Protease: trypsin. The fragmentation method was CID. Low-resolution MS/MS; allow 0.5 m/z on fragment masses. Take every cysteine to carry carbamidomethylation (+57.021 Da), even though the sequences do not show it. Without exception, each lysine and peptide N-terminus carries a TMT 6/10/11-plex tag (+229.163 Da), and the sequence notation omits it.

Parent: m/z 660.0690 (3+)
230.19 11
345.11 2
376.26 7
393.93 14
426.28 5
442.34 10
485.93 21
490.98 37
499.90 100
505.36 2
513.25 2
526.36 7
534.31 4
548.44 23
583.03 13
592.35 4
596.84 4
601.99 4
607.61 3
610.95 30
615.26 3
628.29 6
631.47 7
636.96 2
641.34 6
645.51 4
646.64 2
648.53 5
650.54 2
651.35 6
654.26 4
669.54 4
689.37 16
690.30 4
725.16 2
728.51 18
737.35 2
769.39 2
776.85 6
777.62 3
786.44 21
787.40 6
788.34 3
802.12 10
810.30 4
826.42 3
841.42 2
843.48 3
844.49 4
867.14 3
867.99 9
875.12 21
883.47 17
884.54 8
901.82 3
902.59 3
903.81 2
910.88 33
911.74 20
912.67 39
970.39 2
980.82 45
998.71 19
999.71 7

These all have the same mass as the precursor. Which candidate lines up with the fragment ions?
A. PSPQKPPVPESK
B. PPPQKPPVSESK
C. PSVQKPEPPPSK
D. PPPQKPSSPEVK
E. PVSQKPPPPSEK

E - PVSQKPPPPSEK.

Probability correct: 0.99
Annotated peaks:
| m/z | ion |
|---|---|
| 499.90 | b5(2+) |
| 490.98 | y7(2+) |
| 548.44 | b6(2+) |
| 786.44 | y5 |
| 998.71 | b5 |
| 728.51 | b10-18(2+) |
| 883.47 | y6 |
| 689.37 | y4 |
| 393.93 | y5(2+) |
| 802.12 | b11(2+) |
| 442.34 | y6(2+) |
| 884.54 | y6 13C |
| 999.71 | b5 13C |
| 376.26 | y1 |
| 787.40 | y5 13C |
| 641.34 | b4 |
| 426.28 | b2 |
| 669.54 | y8(2+) |
| 596.84 | b7(2+) |
| 592.35 | y3 |
| 645.51 | b8(2+) |
| 690.30 | y4 13C |
| 505.36 | y2 |
| 769.39 | y5-17 |
| 513.25 | b3 |